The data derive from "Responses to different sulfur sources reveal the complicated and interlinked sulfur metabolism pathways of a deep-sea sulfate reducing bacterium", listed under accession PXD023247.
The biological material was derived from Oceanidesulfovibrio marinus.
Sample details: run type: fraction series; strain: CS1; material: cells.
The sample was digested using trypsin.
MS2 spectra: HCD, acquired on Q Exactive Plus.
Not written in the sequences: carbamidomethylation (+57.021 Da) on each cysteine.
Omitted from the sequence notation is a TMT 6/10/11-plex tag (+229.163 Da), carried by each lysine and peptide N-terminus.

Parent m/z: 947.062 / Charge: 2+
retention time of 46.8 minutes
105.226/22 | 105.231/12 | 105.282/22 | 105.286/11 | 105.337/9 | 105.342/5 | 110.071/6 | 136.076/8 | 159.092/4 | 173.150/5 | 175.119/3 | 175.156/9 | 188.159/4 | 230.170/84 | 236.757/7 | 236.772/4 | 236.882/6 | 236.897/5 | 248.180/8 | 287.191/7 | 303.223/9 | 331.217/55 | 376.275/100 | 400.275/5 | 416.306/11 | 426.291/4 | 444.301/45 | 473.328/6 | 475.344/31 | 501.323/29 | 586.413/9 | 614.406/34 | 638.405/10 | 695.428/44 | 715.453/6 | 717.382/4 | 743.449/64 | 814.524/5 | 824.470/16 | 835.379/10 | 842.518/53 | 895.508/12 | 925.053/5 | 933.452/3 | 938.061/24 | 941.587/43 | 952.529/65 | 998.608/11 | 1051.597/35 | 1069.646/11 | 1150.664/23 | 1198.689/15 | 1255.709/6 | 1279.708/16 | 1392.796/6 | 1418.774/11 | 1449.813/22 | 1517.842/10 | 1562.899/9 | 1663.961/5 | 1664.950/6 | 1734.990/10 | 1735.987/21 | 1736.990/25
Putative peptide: TIGLEVVGAEGYVK
Confidence: firm
Modified residues: only the fixed ones | Formula: C81[13C]8H147N17[15N]2O25 | Calculated mass: 1892.1025 Da | Bonds covered: 13 of 13 | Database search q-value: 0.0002 | Observed mass: 1892.109 Da | Order not fixed by the main ion series: none
Ion assignments: 376.275 -> y1 +K, 475.344 -> y2 +V, 638.405 -> y3 +Y, 695.428 -> y4 +G, 824.470 -> y5 +E, 895.508 -> y6 +A, 952.529 -> y7 +G, 1051.597 -> y8 +V, 1150.664 -> y9 +V, 1279.708 -> y10 +E, 1392.796 -> y11 +L, 1449.813 -> y12 +G, 1562.899 -> y13 +I, 331.217 -> b1 +T, 444.301 -> b2 +I, 501.323 -> b3 +G, 614.406 -> b4 +L, 743.449 -> b5 +E, 842.518 -> b6 +V, 941.587 -> b7 +V, 998.608 -> b8 +G, 1069.646 -> b9 +A, 1198.689 -> b10 +E, 1255.709 -> b11 +G, 1418.774 -> b12 +Y, 1517.842 -> b13 +V, 426.291 -> b2-H2O, 303.223 -> a1, 416.306 -> a2, 473.328 -> a3, 586.413 -> a4, 715.453 -> a5, 814.524 -> a6, 938.061 -> parent-H2O^2+, 136.076 -> immonium Y, 230.170 -> tag ion